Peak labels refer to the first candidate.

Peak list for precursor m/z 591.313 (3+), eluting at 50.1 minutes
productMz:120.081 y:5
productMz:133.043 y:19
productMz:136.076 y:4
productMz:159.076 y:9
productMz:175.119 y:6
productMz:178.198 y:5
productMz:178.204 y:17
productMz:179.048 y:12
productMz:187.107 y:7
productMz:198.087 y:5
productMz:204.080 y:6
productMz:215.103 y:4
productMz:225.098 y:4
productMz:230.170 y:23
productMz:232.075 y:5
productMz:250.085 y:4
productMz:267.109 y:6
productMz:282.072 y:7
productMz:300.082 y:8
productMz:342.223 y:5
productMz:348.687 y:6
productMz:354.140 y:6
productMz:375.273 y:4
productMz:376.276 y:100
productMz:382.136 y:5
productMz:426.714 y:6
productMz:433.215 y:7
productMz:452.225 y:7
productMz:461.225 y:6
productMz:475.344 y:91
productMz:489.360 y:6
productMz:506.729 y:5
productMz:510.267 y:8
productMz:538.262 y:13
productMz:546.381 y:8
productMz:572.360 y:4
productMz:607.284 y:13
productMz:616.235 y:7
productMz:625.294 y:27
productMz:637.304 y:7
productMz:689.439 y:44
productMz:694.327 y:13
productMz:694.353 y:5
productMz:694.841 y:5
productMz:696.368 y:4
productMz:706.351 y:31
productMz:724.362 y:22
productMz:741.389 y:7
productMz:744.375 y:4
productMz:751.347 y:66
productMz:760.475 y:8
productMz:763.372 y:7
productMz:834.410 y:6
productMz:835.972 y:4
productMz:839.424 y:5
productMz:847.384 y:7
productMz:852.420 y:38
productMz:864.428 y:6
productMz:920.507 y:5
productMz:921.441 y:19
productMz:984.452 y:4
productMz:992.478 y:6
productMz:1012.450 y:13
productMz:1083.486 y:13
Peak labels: [(376.28, "y1 +K[TMT6plex]"), (475.34, "y2 +V"), (689.44, "y4 +VD"), (760.48, "y5 +A"), (920.51, "y6 +C[Carbamidomethyl]"), (159.08, "b2 +SA"), (538.26, "b5 +LEH"), (625.29, "b6 +S"), (724.36, "b7 +V"), (852.42, "b8 +Q"), (426.71, "b8++"), (1012.45, "b9 +C[Carbamidomethyl]"), (506.73, "b9++"), (1083.49, "b10 +A"), (572.36, "y3-H2O"), (607.28, "b6-H2O"), (706.35, "b7-H2O"), (834.41, "b8-H2O"), (510.27, "a5"), (696.37, "a7"), (984.45, "a9"), (187.11, "int SV"), (204.08, "int C[Carbamidomethyl]A-CO"), (215.10, "int VD"), (225.10, "int HS"), (232.08, "int C[Carbamidomethyl]A"), (267.11, "int EH"), (354.14, "int EHS"), (452.23, "int HSVQ"), (133.04, "Imm-C(cam)"), (230.17, "cleaved tag")]
Best candidate: SALEHSVQC[Carbamidomethyl]AVDVK[TMT6plex] (99%)
PTMs: carbamidomethylation on C9 and a TMT 6/10/11-plex tag on K14
Molecular formula: C72[13C]4H127N20[15N]O25S
Bonds covered: 9 of 13
Taxon: Mus musculus
Order taken from the database: S1-A2, L3-H5, V11-D12

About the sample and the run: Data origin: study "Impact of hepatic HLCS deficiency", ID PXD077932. This sample is of Mus musculus origin. The enzyme used for digestion was trypsin. Which instrument and fragmentation? Orbitrap Fusion Lumos and HCD.